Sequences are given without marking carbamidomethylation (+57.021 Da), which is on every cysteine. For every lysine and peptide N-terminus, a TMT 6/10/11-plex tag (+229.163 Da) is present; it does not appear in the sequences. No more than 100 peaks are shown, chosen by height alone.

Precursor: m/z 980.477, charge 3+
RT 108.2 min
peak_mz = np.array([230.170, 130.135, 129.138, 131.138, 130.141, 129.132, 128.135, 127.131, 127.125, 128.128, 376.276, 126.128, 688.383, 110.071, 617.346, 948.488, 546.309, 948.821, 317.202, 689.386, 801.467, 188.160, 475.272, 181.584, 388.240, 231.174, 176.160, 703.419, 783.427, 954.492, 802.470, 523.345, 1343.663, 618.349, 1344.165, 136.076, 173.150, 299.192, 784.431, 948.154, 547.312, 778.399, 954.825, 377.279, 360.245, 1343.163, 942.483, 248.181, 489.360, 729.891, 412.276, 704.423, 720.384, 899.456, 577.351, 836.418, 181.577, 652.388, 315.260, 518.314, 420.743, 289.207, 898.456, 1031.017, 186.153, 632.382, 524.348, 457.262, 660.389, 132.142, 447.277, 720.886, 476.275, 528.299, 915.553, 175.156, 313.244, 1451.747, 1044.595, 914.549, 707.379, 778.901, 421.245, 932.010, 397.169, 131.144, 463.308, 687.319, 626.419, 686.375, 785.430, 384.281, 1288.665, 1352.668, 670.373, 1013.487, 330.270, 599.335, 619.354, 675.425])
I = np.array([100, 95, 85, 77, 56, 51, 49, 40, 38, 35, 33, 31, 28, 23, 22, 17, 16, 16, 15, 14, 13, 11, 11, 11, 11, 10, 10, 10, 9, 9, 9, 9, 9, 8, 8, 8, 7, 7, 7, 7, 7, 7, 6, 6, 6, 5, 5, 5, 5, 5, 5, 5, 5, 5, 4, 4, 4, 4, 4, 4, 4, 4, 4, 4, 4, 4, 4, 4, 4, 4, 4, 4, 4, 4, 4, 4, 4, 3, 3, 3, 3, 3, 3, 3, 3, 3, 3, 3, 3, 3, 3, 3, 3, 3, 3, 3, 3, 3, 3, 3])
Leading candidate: SASAAAILEEDDS(+79.97)KDDMEFK
Probability: 0.99
Close rivals: nothing close
Modifications: phosphorylation on S13
Elemental formula: C114[13C]12H203N25[15N]3O47PS
Theoretical neutral mass: 2938.4127 Da
Matched intensity: 77%
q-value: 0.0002
From protein: Rhoptry-associated protein 1 (PF3D7_1410400, Q8ILZ1)
Species: Plasmodium falciparum
Precursor neutral mass: 2938.409 Da
Order not shown by the fragments: E9-K14
Assigned peaks: 126.128 reporter ion | 127.125 reporter ion | 127.131 reporter ion | 128.128 reporter ion | 128.135 reporter ion | 129.132 reporter ion | 129.138 reporter ion | 130.135 reporter ion | 130.141 reporter ion | 131.138 reporter ion | 131.144 reporter ion | 132.142 reporter ion 13C | 230.170 cleaved tag | 231.174 cleaved tag 13C | 289.207 a1 | 317.202 b1 | 360.245 a2 | 376.276 y1 | 377.279 y1 13C | 388.240 b2 | 447.277 a3 | 457.262 b3-18 | 475.272 b3 | 476.275 b3 13C | 518.314 a4 | 523.345 y2 | 524.348 y2 13C | 528.299 b4-18 | 546.309 b4 | 547.312 b4 13C | 599.335 b5-18 | 617.346 b5 | 618.349 b5 13C | 619.354 b5 13C2 | 652.388 y3 | 660.389 a6 | 670.373 b6-18 | 688.383 b6 | 689.386 b6 13C | 720.384 y8-98(2+) | 720.886 y8-98(2+) 13C | 783.427 y4 | 784.431 y4 13C | 785.430 y4 13C2 | 801.467 b7 | 802.470 b7 13C | 898.456 y5 | 899.456 y5 13C | 914.549 b8 | 915.553 b8 13C | 1013.487 y6

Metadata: The sample was taken from Plasmodium falciparum 3D7. Sample conditions: strain: 3D7 DiCre PP7-HA:loxP; material: schizonts (saponin-lysed parasite pellet); medium: RPMI 1640 with Albumax II in human erythrocytes; extract: SMOAC phosphopeptide enrichment, basic reversed-phase fractionation; tmt channels: vehicle (DMSO) vs rapamycin-induced PP7 disruption, 5 each; fraction: fraction 4. Cleaved with trypsin. Instrument = Orbitrap Eclipse; fragmentation = HCD.